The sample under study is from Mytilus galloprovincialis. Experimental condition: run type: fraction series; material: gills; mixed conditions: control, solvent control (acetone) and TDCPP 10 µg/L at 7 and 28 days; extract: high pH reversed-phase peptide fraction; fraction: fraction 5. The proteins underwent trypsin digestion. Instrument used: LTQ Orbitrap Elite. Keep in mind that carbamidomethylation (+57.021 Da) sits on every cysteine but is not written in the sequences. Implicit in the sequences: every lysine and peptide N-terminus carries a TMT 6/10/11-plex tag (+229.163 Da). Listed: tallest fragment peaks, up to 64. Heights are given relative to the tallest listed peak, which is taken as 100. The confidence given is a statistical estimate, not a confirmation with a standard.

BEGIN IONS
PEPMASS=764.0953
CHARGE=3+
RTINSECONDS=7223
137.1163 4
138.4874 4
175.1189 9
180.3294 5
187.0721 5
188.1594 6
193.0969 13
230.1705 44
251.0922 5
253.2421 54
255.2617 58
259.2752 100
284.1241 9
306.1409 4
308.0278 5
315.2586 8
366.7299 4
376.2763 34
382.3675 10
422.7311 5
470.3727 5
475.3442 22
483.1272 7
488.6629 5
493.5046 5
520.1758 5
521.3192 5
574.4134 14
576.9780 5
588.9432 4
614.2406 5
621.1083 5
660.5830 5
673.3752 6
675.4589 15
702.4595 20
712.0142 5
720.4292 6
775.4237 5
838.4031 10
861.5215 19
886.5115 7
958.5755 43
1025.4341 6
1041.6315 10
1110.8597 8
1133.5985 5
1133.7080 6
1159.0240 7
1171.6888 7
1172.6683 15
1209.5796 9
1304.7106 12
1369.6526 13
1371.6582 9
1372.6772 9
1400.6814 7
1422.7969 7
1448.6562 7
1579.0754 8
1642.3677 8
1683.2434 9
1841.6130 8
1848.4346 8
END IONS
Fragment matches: y1 +K at 376.2763, y2 +V at 475.3442, y3 +V at 574.4134, y4 +T at 675.4589, y6 +GE at 861.5215, y7 +P at 958.5755, b2 +KD at 702.4595, b5 +PLE at 1041.6315, b5++ at 521.3192, b6 +M at 1172.6683, int. PGE at 284.1241, cleaved tag at 230.1705
Suggested sequence: KDPLEMCPGETVVK [0.99]
Chemical formula: C92[13C]12H175N20[15N]3O29S2 | Calculated mass: 2289.2681 Da | Matched intensity: 31% | Bond coverage: 9 of 13 | From protein: Regulator of chromosome condensation (MGAL_10B016071, A0A8B6D7C8) | Residues: 430-443 | Species: Mytilus galloprovincialis